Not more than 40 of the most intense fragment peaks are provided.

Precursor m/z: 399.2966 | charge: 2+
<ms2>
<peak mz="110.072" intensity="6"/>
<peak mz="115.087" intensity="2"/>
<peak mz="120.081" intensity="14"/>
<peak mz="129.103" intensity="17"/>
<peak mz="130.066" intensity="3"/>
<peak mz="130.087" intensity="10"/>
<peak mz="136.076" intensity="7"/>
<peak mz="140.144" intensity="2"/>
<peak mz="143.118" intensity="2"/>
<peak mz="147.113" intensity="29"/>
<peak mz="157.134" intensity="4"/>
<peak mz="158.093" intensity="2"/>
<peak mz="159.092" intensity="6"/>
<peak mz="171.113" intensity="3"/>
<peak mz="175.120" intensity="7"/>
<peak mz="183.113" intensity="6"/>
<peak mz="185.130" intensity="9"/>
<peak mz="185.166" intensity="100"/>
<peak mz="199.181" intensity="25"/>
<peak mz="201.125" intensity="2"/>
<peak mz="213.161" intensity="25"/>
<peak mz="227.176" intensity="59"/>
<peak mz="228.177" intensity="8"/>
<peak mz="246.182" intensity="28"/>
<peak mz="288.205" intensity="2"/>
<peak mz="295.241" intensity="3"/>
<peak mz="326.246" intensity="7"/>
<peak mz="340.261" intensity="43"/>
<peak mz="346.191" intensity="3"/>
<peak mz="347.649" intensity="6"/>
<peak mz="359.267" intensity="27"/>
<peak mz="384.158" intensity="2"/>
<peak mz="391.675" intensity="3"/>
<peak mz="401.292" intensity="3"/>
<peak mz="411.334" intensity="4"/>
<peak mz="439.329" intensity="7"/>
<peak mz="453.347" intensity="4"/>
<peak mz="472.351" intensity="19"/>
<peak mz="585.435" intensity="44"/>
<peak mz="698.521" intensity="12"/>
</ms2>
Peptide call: VIIILVK
Certainty: probable, 95%
PTMs: none
Calculated mass: 796.5786 Da
Mass error: +0.0 ppm
Bond coverage: 6 of 6
Labelled peaks:
147.113  y1
246.182  y2
359.267  y3
472.351  y4
585.435  y5
698.521  y6
213.161  b2
326.246  b3
439.329  b4
129.103  y1-H2O
130.087  y1-NH3
185.166  a2
411.334  a4
199.181  internal-II-CO
227.176  internal-II
340.261  internal-III
453.347  internal-IIIL

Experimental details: The peptides result from digestion with trypsin. How were the ions fragmented? By HCD.